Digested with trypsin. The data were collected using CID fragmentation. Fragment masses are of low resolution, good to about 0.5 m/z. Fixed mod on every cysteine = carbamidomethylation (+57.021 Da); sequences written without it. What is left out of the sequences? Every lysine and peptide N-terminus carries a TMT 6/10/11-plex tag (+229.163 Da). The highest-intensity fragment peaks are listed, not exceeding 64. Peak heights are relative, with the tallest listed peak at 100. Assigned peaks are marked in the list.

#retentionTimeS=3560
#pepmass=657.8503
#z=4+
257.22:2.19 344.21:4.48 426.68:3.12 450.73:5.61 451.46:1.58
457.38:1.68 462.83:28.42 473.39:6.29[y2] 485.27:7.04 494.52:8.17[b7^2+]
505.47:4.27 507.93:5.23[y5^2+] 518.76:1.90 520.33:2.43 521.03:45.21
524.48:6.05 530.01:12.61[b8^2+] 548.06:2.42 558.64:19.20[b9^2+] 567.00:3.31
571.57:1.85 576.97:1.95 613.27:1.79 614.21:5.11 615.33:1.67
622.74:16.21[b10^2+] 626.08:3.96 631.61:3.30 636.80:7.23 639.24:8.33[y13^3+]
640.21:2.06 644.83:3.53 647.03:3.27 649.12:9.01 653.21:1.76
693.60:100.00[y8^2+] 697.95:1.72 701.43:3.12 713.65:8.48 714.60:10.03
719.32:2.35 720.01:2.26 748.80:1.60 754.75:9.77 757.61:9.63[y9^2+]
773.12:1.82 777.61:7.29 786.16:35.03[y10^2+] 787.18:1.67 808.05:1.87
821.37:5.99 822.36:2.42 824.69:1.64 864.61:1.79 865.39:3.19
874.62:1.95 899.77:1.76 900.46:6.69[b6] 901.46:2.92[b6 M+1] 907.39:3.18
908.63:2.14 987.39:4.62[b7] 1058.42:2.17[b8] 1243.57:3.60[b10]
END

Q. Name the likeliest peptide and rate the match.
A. {"SDGPQWSAGQPCNPSKPK": "99%"}

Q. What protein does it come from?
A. SPATS2-like protein (Spats2l, Q91WJ7), residues 174 to 191.

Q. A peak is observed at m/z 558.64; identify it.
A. m/z 558.64 = b9^2+; the first 9 residues (SDGPQWSAG), charge 2+.